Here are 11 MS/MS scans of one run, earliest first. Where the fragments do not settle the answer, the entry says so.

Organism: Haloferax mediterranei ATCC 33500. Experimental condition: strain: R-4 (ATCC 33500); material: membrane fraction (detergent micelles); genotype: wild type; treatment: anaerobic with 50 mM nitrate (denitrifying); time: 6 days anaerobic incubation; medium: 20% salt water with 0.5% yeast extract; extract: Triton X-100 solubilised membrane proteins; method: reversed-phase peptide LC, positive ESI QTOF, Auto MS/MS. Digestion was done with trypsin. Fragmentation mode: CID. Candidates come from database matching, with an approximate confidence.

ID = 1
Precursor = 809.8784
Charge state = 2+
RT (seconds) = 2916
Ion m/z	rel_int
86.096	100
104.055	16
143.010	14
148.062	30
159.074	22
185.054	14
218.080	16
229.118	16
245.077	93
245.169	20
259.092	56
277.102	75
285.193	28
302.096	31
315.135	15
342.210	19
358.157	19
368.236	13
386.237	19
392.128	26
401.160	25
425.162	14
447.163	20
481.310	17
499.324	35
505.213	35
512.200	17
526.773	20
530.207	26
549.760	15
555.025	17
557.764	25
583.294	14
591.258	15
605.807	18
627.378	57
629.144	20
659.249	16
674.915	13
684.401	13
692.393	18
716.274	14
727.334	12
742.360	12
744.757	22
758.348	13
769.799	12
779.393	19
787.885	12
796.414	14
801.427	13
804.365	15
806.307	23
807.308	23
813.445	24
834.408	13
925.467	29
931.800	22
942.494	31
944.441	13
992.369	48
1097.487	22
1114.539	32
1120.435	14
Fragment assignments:
y1: 148.062
y2: 277.102
y3: 392.128
y4: 505.213
y7: 806.307
y9: 992.369
y10: 1120.435
b2: 285.193
b3: 386.237
b4: 499.324
b5: 627.378
b6: 684.401
b7: 813.445
b8: 942.494
b10: 1114.539
b10(2+): 557.764
y2-H2O: 259.092
y6-H2O: 659.249
b3-H2O: 368.236
b4-H2O: 481.310
b7-NH3: 796.414
b8-NH3: 925.467
b11-NH3(2+): 605.807
b13-H2O(2+): 727.334
int(DL): 229.118
int(DE): 245.077
int(EGD): 302.096
immonium L/I: 86.096
y7 M+1: 807.308
Likeliest peptide: IK(+43.01)TIQGEEGDLDEE - 60% or (+43.01)-IKTIQGEEGDLDEE - 25%

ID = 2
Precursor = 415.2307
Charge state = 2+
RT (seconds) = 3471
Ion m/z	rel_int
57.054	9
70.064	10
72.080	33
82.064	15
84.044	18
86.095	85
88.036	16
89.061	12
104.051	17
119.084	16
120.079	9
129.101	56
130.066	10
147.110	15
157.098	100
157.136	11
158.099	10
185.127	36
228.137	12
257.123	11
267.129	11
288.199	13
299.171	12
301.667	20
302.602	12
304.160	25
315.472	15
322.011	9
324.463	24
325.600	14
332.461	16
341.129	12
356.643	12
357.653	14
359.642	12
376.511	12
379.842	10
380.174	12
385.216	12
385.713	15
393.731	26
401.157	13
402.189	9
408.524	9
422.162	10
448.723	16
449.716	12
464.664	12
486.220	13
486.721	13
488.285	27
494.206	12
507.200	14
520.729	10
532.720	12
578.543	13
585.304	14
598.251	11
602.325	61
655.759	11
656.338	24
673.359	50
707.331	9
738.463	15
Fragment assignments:
y2: 304.160
y4: 488.285
y5: 602.325
y5(2+): 301.667
y6: 673.359
b1: 157.098
b2: 228.137
y5-NH3: 585.304
y6-NH3: 656.338
a1: 129.101
int(ANA): 257.123
int(NAL): 299.171
immonium E-H2O: 84.044
immonium L/I: 86.095
b1 M+1: 158.099
Likeliest peptide: (+43.01)-LANALER - 85%
Modified residues: carbamylation on the N-terminus | Formula: C34H60N12O12 | Explained intensity: 44%

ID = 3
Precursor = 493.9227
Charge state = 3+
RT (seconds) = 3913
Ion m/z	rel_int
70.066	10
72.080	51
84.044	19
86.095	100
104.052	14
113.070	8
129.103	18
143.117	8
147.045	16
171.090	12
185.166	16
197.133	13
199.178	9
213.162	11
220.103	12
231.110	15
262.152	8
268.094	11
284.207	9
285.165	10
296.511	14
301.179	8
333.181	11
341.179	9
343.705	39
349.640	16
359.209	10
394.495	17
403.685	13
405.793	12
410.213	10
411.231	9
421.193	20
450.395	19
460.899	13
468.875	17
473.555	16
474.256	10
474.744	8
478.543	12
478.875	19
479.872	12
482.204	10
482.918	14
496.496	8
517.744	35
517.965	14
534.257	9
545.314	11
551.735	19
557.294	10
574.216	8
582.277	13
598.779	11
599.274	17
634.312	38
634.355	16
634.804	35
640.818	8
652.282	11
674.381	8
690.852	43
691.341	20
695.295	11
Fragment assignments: -
Likeliest peptide: no peptide assigned

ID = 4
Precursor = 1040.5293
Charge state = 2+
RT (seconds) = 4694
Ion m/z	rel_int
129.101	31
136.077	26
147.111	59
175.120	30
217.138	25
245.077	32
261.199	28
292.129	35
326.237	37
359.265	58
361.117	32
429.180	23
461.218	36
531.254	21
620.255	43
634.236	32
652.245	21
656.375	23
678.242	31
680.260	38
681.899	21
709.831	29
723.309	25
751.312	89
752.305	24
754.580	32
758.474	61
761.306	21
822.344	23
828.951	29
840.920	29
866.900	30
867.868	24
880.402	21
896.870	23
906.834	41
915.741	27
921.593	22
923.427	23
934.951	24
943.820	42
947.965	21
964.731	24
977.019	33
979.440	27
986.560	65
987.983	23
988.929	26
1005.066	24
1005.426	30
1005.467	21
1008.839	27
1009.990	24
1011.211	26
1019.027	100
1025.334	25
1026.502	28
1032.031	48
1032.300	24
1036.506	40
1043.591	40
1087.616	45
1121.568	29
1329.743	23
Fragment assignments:
y1: 147.111
y3: 359.265
y7: 758.474
y9: 986.560
y10: 1087.616
y12: 1329.743
b3: 292.129
b7: 652.245
b8: 751.312
b9: 822.344
y1-H2O: 129.101
y12-H2O(2+): 656.375
y15-H2O(2+): 828.951
b7-H2O: 634.236
a8: 723.309
parent-NH3(2+): 1032.031
int(GGMD): 361.117
immonium Y: 136.077
Likeliest peptide: AGYGGMDVAK(+43.01)TPMGTQIVLK - 40%

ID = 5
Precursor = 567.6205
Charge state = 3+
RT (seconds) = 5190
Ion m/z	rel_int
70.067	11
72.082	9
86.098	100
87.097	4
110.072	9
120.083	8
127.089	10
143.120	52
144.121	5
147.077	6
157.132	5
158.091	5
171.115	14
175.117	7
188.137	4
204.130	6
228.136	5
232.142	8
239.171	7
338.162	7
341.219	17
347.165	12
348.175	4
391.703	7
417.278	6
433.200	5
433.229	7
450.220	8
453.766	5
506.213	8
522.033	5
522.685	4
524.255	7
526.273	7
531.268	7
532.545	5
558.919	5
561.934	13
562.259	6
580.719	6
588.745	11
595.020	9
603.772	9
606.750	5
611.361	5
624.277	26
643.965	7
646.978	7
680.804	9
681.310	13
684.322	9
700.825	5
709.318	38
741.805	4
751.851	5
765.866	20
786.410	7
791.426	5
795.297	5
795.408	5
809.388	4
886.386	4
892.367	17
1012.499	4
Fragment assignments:
y1: 175.117
y2: 232.142
y3: 347.165
y8: 892.367
y11(2+): 624.277
y13(2+): 709.318
y14(2+): 765.866
b2: 171.115
b4: 341.219
b9(2+): 453.766
y1-NH3: 158.091
y9-H2O(2+): 506.213
y13-NH3(2+): 700.825
a2: 143.120
parent-NH3(3+): 561.934
immonium P: 70.067
immonium L/I: 86.098
immonium H: 110.072
immonium F: 120.083
Likeliest peptide: GLLGLAFHPEFGDN(+0.98)GR - 95%
Modified residues: deamidation on N14 | Formula: C77H113N21O23 | Explained intensity: 57%

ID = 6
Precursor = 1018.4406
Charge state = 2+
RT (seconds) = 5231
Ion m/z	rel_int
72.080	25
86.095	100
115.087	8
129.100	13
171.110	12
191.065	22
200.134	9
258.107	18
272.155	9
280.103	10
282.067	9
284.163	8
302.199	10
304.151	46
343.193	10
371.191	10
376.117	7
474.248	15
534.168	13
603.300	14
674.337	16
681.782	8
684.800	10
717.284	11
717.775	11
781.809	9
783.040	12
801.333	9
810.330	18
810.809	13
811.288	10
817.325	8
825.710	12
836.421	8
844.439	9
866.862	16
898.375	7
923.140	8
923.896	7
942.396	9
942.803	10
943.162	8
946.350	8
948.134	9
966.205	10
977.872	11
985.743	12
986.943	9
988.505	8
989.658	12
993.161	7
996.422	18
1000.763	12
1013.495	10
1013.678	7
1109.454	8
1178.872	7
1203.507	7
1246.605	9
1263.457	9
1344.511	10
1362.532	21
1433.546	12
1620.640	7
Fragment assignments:
y2: 191.065
y3: 304.151
y5: 474.248
y6: 603.300
y7: 674.337
y9: 844.439
b5: 534.168
b8: 817.325
b9: 946.350
b12: 1263.457
b13: 1362.532
b14: 1433.546
b13-H2O: 1344.511
int(AEG): 258.107
int(AVAE): 371.191
int(EDM): 376.117
immonium V: 72.080
immonium L/I: 86.095
Likeliest peptide: ESSDDPSVEDMAVAEGILGD - 99%
Modified residues: none | Formula: C82H130N20O38S | Explained intensity: 44% | Specificity: one end was not made by the enzyme

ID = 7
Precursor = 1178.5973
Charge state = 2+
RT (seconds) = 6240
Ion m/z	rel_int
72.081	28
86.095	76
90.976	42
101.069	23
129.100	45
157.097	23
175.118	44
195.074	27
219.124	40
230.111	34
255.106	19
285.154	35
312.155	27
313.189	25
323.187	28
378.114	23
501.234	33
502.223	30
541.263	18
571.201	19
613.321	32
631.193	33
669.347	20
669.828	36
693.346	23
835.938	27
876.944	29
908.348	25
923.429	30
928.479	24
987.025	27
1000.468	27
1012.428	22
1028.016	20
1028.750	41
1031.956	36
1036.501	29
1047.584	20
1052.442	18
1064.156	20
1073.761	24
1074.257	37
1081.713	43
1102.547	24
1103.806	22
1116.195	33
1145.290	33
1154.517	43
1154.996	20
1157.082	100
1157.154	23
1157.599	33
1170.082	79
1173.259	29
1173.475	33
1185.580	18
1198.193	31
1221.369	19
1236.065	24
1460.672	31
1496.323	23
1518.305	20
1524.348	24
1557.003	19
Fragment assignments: -
Likeliest peptide: none found

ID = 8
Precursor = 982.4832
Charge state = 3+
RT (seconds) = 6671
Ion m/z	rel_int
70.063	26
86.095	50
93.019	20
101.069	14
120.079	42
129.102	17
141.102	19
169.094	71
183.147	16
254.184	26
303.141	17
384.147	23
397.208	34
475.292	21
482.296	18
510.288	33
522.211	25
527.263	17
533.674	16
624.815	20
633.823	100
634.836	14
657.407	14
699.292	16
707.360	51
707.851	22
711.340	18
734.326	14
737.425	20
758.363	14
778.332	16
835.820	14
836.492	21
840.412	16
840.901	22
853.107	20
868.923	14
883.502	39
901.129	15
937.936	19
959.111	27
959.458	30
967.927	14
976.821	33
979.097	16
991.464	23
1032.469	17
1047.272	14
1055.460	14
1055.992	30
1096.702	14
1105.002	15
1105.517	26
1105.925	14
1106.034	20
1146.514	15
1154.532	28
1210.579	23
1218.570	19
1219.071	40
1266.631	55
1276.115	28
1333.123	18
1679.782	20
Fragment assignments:
y6: 657.407
y8: 883.502
y12: 1266.631
y12(2+): 633.823
y13(2+): 707.360
y19(2+): 1055.460
y20(2+): 1105.002
y21(2+): 1154.532
y22(2+): 1218.570
b2: 169.094
b4: 397.208
b5: 510.288
b7: 737.425
b8: 836.492
b15: 1679.782
y12-H2O(2+): 624.815
a2: 141.102
a3: 254.184
a5: 482.296
parent-NH3(3+): 976.821
int(PGND): 384.147
immonium P: 70.063
immonium L/I: 86.095
immonium Q: 101.069
immonium F: 120.079
y22(2+) M+1: 1219.071
Likeliest peptide: APIDIQVVEGMDEIFPGNDPELQGALR + a sodium ion in place of a proton (+21.982 Da) (site open) - 40%

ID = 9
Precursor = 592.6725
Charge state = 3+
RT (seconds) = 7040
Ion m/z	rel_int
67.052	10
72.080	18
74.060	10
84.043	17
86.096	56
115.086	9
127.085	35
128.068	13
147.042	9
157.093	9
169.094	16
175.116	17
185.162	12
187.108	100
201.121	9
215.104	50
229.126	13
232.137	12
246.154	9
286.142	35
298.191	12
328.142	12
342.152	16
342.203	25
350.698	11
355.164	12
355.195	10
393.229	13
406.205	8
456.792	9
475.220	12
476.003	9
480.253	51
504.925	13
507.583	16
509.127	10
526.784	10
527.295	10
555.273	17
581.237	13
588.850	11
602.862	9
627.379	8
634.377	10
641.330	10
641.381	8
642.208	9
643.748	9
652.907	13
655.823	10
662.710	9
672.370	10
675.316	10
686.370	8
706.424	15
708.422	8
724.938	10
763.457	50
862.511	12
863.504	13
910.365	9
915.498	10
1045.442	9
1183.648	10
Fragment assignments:
y1: 175.116
y2: 246.154
y3: 393.229
y4: 480.253
y6: 706.424
y7: 763.457
y8: 862.511
b2: 215.104
b3: 286.142
b7: 686.370
b12: 1183.648
y2-NH3: 229.126
b4-H2O: 355.164
b6-H2O: 555.273
b11-H2O(2+): 526.784
a2: 187.108
int(TV): 201.121
immonium V: 72.080
immonium T: 74.060
immonium L/I: 86.096
Likeliest peptide: DVASTVLGK(+43.01)VGLLSFAR - 90%
Modified residues: carbamylation on K9 | Formula: C79H134N22O24 | Explained intensity: 50%

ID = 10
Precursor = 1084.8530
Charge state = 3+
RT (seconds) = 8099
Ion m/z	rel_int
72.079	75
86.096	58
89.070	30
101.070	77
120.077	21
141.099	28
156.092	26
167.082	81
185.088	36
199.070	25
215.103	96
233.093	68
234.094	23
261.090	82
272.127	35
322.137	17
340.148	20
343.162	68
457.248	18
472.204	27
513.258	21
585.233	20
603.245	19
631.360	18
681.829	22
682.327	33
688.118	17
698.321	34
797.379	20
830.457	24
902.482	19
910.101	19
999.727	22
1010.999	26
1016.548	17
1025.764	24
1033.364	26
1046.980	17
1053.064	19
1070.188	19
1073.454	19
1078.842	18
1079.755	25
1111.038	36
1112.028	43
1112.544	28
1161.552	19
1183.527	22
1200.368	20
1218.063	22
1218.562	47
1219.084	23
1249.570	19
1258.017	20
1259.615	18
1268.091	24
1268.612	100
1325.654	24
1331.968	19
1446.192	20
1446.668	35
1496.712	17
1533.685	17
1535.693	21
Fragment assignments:
y5: 631.360
y7: 830.457
y14: 1533.685
y21(2+): 1111.038
y23(2+): 1218.063
b2: 261.090
b5: 603.245
b5-H2O: 585.233
b6-H2O: 698.321
b7-H2O: 797.379
a2: 233.093
int(VDQ): 343.162
immonium V: 72.079
immonium L/I: 86.096
immonium Q: 101.070
y23(2+) M+1: 1218.562
Likeliest peptide: EMVDQLVDVGADVVFVGDGIDDMAQHYLAK picked at isotope +3 - 60%

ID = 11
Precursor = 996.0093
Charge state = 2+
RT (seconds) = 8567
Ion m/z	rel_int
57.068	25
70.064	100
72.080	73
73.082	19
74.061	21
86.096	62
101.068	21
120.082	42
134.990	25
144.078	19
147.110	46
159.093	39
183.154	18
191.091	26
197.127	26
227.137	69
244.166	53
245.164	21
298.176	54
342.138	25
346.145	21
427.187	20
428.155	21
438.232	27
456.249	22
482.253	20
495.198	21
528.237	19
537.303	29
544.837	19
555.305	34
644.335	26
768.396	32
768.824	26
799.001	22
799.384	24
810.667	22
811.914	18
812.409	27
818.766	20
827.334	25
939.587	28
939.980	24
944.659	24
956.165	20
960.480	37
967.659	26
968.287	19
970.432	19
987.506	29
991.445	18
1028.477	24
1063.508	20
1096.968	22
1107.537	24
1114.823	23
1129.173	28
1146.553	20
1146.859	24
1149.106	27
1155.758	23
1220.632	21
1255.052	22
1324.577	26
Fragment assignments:
y8: 960.480
y10: 1220.632
y13(2+): 768.396
y14(2+): 811.914
b2: 227.137
b3: 298.176
b5: 456.249
b6: 555.305
b5-H2O: 438.232
b6-H2O: 537.303
parent-NH3(2+): 987.506
immonium V: 72.080
immonium T: 74.061
immonium L/I: 86.096
immonium F: 120.082
y14(2+) M+1: 812.409
Likeliest peptide: (+27.99)-VVAASVDTFLHYAEEIAK - 40%